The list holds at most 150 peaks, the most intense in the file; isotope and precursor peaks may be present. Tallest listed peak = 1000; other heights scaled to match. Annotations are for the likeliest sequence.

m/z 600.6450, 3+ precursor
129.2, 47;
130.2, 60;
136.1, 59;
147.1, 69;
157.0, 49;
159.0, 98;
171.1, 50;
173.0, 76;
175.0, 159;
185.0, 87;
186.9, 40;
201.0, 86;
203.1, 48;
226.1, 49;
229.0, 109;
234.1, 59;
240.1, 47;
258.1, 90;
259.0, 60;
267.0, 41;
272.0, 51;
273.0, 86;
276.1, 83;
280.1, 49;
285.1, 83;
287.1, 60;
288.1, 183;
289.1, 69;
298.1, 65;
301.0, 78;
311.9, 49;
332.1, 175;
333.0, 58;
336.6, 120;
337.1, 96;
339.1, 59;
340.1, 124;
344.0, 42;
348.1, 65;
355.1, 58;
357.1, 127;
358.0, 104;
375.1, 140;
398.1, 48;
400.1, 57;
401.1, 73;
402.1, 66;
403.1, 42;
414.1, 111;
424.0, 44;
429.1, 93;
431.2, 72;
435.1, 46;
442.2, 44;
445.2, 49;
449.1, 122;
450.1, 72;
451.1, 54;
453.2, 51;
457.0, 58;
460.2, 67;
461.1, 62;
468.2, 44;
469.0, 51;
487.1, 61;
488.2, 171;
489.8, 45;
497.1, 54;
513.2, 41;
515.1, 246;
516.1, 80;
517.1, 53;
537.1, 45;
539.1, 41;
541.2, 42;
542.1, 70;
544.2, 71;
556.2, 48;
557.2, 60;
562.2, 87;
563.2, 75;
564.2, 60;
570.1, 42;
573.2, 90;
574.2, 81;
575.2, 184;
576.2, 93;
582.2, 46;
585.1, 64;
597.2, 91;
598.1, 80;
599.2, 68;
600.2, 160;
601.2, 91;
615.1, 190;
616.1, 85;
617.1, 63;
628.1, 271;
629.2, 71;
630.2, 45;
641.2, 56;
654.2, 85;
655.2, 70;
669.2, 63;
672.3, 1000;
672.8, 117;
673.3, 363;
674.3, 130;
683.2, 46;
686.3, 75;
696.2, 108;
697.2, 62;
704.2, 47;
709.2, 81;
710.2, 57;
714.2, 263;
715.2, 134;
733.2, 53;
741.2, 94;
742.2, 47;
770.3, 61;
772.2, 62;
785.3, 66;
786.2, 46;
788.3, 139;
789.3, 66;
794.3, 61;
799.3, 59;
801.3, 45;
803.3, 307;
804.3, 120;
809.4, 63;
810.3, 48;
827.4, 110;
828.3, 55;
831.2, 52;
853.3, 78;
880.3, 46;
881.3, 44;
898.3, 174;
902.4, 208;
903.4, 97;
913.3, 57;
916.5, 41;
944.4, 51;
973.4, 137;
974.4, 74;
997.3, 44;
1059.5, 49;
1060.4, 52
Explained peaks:
y1 +R: 175.0
y3 +AE: 375.1
y4 +I: 488.2
y5 +S: 575.2
y5 2+: 288.1
y6 +P: 672.3
y6 2+: 336.6
y7 +M: 803.3
y8 +V: 902.4
y9 +A: 973.4
b2 +QE: 258.1
b3 +V: 357.1
b5 +EE: 615.1
b6 +V: 714.2
b8 +LA: 898.3
y6-H2O: 654.2
b3-H2O: 339.1
b5-H2O: 597.2
b6-H2O: 696.2
b7 or y15-H2O 2+: 827.4
y5 M+1: 576.2
b5 M+1: 616.1
b6 M+1: 715.2
y7 M+1: 804.3
y8 M+1: 903.4
y9 M+1: 974.4
Ranked matches:
1) QEVEEVLAVMPSIAER 99%
Chemical formula: C77H130N20O27S; Precursor mass error: -0.2 ppm; Bonds covered: 12 of 15; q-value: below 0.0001; Measured neutral mass: 1798.913 Da; Residues the ladder does not order: Q1-E2, A14-E15

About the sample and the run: Source organism: Trichodesmium erythraeum IMS101. Sample details: strain: IMS101. Proteins were subjected to digestion with trypsin. The measurements were made on Orbitrap Fusion. The fragment scans are low resolution (about ±0.5 m/z).